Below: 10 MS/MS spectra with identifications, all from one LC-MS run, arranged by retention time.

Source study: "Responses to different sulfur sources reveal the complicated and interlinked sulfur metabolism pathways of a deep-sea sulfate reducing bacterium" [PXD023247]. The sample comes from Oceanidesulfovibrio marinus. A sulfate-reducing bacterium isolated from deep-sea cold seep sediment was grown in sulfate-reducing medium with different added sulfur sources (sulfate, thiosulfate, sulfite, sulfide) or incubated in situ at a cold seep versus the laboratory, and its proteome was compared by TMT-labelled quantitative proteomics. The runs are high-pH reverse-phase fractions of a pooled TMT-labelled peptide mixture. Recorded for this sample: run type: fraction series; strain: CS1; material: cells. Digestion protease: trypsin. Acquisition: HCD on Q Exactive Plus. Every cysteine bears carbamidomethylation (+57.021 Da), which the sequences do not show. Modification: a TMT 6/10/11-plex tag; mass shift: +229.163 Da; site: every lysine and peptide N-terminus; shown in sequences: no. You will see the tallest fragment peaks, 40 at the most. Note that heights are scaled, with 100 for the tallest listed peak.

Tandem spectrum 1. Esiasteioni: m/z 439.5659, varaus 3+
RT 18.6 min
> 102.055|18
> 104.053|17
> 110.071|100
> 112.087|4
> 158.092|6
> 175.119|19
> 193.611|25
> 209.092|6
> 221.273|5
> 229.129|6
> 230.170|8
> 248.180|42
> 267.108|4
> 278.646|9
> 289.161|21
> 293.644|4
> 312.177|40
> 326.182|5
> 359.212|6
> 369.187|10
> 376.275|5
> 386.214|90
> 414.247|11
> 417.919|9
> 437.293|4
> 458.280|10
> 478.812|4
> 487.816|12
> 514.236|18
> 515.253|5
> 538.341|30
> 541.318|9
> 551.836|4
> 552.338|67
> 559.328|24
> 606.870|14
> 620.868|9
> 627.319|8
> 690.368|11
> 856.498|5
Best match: EVTMISDHR
Chance of being right: 99%
Bonds covered: 7 of 8 | Precursor neutral mass: 1315.676 Da
Matched peaks: {"y1 +R": 175.119, "y2 +H": 312.177, "y4 +SD": 514.236, "y5 +I": 627.319, "b1 +E": 359.212, "b2 +V": 458.280, "b3 +T": 559.328, "b4 +M": 690.368, "y1-NH3": 158.092, "b3-H2O": 541.318, "immonium E": 102.055, "immonium M": 104.053, "immonium H": 110.071, "immonium R-NH3": 112.087, "whole tag": 230.170}

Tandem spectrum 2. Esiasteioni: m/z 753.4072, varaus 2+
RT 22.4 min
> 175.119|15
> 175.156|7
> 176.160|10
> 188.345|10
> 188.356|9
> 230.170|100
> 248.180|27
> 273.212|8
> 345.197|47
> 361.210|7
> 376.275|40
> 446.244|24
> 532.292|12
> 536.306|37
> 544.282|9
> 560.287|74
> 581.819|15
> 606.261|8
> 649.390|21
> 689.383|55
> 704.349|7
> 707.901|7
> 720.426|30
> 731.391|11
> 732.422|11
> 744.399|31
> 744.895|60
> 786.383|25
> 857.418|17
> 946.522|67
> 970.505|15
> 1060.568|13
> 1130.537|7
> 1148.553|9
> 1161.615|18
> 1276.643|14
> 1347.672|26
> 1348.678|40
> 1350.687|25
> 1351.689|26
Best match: DTNPEALCK
Chance of being right: 99%
Bonds covered: 7 of 8 | Precursor neutral mass: 1504.800 Da
Matched peaks: {"y1 +K": 376.275, "y2 +C": 536.306, "y3 +L": 649.390, "y4 +A": 720.426, "y6 +PE": 946.522, "y7 +N": 1060.568, "y8 +T": 1161.615, "b1 +D": 345.197, "b2 +T": 446.244, "b3 +N": 560.287, "b5 +PE": 786.383, "b6 +A": 857.418, "b7 +L": 970.505, "b8 +C": 1130.537, "a3": 532.292, "precursor-H2O++": 744.399, "precursor-NH3++": 744.895, "whole tag": 230.170}

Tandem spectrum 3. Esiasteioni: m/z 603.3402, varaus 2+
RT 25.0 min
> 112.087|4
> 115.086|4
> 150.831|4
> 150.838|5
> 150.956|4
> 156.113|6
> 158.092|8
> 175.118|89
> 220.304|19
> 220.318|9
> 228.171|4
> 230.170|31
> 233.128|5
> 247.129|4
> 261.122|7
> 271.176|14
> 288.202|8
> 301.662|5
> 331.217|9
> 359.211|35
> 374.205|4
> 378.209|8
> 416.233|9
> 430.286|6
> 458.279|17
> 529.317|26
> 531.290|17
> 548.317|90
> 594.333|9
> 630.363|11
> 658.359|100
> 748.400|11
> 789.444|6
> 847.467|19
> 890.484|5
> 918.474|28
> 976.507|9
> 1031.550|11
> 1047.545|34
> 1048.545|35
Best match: EVAEPYIR
Chance of being right: 99%
Bonds covered: 6 of 7 | Precursor neutral mass: 1204.666 Da
Matched peaks: {"y1 +R": 175.118, "y2 +I": 288.202, "y4 +PY": 548.317, "y6 +AE": 748.400, "y7 +V": 847.467, "b1 +E": 359.211, "b2 +V": 458.279, "b3 +A": 529.317, "b4 +E": 658.359, "b6 +PY": 918.474, "b7 +I": 1031.550, "y1-NH3": 158.092, "y2-NH3": 271.176, "y4-NH3": 531.290, "a1": 331.217, "a2": 430.286, "a4": 630.363, "a6": 890.484, "precursor-H2O++": 594.333, "internal PY-CO": 233.128, "internal PY": 261.122, "internal PYI": 374.205, "immonium R-NH3": 112.087, "whole tag": 230.170}

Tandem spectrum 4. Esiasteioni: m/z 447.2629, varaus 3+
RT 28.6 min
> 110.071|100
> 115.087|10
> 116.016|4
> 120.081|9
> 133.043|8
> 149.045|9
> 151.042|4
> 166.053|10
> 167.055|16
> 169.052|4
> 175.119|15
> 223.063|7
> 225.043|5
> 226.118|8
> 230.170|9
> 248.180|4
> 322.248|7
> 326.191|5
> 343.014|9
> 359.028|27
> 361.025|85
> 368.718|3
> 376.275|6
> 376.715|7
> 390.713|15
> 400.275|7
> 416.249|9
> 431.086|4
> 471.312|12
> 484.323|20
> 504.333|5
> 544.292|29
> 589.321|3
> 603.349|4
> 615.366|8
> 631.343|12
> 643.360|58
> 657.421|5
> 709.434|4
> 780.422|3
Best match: GLACPQPVLR
Chance of being right: 90%
Bonds covered: 5 of 9 | Precursor neutral mass: 1338.767 Da
Matched peaks: {"y1 +R": 175.119, "y4 +PVL": 484.323, "y6 +PQ": 709.434, "b2 +GL": 400.275, "b3 +A": 471.312, "b4 +C": 631.343, "a4": 603.349, "immonium C(cam)": 133.043, "whole tag": 230.170}

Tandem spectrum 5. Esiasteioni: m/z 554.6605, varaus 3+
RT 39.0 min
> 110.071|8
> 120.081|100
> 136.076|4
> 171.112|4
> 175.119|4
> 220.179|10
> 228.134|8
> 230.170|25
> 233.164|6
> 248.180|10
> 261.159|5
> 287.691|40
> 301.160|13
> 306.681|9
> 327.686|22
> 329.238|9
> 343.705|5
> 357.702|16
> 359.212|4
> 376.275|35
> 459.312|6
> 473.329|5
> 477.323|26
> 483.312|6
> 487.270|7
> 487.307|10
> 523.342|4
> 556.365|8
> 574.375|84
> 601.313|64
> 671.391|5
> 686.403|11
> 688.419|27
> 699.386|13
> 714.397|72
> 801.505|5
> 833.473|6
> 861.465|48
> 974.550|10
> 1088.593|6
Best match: EQNLFLNPTK
Chance of being right: 99%
Bonds covered: 9 of 9 | Precursor neutral mass: 1660.960 Da
Matched peaks: {"y1 +K": 376.275, "y2 +T": 477.323, "y3 +P": 574.375, "y3++": 287.691, "y4 +N": 688.419, "y5 +L": 801.505, "b1 +E": 359.212, "b2 +Q": 487.270, "b3 +N": 601.313, "b4 +L": 714.397, "b5 +F": 861.465, "b6 +L": 974.550, "b7 +N": 1088.593, "y2-H2O": 459.312, "y3-H2O": 556.365, "y4-NH3": 671.391, "a4": 686.403, "a5": 833.473, "internal NL": 228.134, "internal LF-CO": 233.164, "internal LF": 261.159, "immonium F": 120.081, "whole tag": 230.170}

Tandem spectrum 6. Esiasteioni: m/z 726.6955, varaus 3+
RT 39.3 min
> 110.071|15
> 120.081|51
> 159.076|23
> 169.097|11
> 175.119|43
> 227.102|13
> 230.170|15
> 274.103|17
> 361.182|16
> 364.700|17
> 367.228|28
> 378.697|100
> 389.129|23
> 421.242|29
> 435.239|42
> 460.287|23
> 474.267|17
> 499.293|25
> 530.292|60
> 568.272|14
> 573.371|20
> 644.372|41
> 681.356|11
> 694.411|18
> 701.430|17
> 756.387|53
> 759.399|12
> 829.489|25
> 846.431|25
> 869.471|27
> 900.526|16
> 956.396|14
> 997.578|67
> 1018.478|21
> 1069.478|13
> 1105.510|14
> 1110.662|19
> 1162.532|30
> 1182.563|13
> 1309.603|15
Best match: HYPEIFGSGDSDGLLADR
Chance of being right: 99%
Bonds covered: 13 of 17 | Precursor neutral mass: 2177.065 Da
Matched peaks: {"y1 +R": 175.119, "y3 +AD": 361.182, "y4 +L": 474.267, "y6 +GL": 644.372, "y7 +D": 759.399, "y8 +S": 846.431, "y10 +GD": 1018.478, "y11 +S": 1105.510, "y12 +G": 1162.532, "y13 +F": 1309.603, "b1 +H": 367.228, "b2 +Y": 530.292, "b4 +PE": 756.387, "b4++": 378.697, "b5 +I": 869.471, "b5++": 435.239, "internal PE": 227.102, "immonium H": 110.071, "immonium F": 120.081, "whole tag": 230.170}

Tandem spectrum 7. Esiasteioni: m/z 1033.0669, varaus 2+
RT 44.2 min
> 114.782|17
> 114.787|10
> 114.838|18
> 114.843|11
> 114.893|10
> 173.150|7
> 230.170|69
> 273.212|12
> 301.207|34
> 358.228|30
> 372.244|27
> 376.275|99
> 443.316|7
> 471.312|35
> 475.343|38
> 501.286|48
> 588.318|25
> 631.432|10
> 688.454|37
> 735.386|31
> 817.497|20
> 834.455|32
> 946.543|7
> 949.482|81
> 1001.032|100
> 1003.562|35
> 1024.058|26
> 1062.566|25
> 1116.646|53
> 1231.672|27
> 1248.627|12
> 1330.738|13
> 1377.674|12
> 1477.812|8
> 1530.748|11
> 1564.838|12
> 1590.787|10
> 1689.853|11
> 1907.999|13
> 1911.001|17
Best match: AAESFVDLGEEGGVVK
Chance of being right: 99%
Bonds covered: 14 of 15 | Precursor neutral mass: 2064.119 Da
Matched peaks: {"y1 +K": 376.275, "y2 +V": 475.343, "y4 +GV": 631.432, "y5 +G": 688.454, "y6 +E": 817.497, "y7 +E": 946.543, "y8 +G": 1003.562, "y9 +L": 1116.646, "y10 +D": 1231.672, "y11 +V": 1330.738, "y12 +F": 1477.812, "y13 +S": 1564.838, "b1 +A": 301.207, "b2 +A": 372.244, "b3 +E": 501.286, "b4 +S": 588.318, "b5 +F": 735.386, "b6 +V": 834.455, "b7 +D": 949.482, "b8 +L": 1062.566, "b10 +GE": 1248.627, "b11 +E": 1377.674, "b14 +GGV": 1590.787, "b15 +V": 1689.853, "a1": 273.212, "precursor-H2O++": 1024.058, "whole tag": 230.170}

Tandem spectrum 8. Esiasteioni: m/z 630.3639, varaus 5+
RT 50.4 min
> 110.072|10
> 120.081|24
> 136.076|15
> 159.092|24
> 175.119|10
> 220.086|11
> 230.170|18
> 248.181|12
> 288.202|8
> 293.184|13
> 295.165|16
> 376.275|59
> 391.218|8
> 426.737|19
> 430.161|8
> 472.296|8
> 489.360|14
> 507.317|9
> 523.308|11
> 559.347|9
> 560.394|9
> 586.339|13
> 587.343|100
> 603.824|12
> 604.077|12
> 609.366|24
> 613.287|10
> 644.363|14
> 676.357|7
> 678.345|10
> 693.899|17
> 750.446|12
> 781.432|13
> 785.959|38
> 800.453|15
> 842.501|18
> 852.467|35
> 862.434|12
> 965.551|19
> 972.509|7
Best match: ELVEKDDVLAIIGPTSTGSGM[Oxidation]AIK
Chance of being right: 90%
Bonds covered: 10 of 23 | Precursor neutral mass: 3146.783 Da
Matched peaks: {"y1 +K": 376.275, "y2 +I": 489.360, "y3 +A": 560.394, "y12++": 676.357, "b2 +EL": 472.296, "b7++": 644.363, "b8++ +V": 693.899, "b9++ +L": 750.446, "b10++ +A": 785.959, "b11++ +I": 842.501, "whole tag": 230.170}

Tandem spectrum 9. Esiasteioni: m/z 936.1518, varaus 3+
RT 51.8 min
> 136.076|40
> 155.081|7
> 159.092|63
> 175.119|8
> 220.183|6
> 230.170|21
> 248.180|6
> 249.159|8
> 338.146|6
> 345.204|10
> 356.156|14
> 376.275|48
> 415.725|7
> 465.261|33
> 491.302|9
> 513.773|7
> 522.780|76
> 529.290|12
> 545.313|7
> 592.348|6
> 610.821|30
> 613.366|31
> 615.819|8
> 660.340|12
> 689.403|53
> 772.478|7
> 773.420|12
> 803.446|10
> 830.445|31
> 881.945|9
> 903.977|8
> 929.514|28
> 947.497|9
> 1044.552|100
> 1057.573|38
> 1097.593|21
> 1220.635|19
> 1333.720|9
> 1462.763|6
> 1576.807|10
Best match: SLDDLGVQYIEGGWPGSNPTDK
Chance of being right: 99%
Bonds covered: 17 of 21 | Precursor neutral mass: 2805.434 Da
Matched peaks: {"y1 +K": 376.275, "y2 +D": 491.302, "y3 +T": 592.348, "y4 +P": 689.403, "y4++": 345.204, "y5 +N": 803.446, "y7 +GS": 947.497, "y8 +P": 1044.552, "y8++": 522.780, "y9++ +W": 615.819, "b3 +SLD": 545.313, "b4 +D": 660.340, "b5 +L": 773.420, "b6 +G": 830.445, "b7 +V": 929.514, "b8 +Q": 1057.573, "b9 +Y": 1220.635, "b10 +I": 1333.720, "b11 +E": 1462.763, "b13 +GG": 1576.807, "y8-H2O++": 513.773, "internal PG": 155.081, "internal PGSN": 356.156, "immonium Y": 136.076, "immonium W": 159.092, "whole tag": 230.170}

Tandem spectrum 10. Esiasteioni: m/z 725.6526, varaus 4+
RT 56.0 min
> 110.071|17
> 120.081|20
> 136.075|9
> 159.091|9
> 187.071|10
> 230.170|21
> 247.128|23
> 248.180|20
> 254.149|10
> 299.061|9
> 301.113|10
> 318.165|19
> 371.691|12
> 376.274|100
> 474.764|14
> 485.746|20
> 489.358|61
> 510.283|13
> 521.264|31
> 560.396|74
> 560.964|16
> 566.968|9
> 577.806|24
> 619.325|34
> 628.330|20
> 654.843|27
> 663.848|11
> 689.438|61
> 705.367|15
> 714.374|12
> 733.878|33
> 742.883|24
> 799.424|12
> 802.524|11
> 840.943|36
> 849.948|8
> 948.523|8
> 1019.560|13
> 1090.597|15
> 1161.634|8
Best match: DM[Oxidation]LHLDALTATGLTVGENLEALK
Chance of being right: 99%
Bonds covered: 15 of 22 | Precursor neutral mass: 2898.581 Da
Matched peaks: {"y1 +K": 376.274, "y2 +L": 489.358, "y3 +A": 560.396, "y4 +E": 689.438, "y5 +L": 802.524, "b4++": 371.691, "b6++ +LD": 485.746, "b7++ +A": 521.264, "b8++ +L": 577.806, "b9++ +T": 628.330, "b10++ +A": 663.848, "b11++ +T": 714.374, "b12++ +G": 742.883, "b13++ +L": 799.424, "b14++ +T": 849.948, "b9-H2O++": 619.325, "b10-H2O++": 654.843, "b11-H2O++": 705.367, "b12-H2O++": 733.878, "b14-H2O++": 840.943, "internal DA": 187.071, "internal GEN": 301.113, "immonium H": 110.071, "whole tag": 230.170}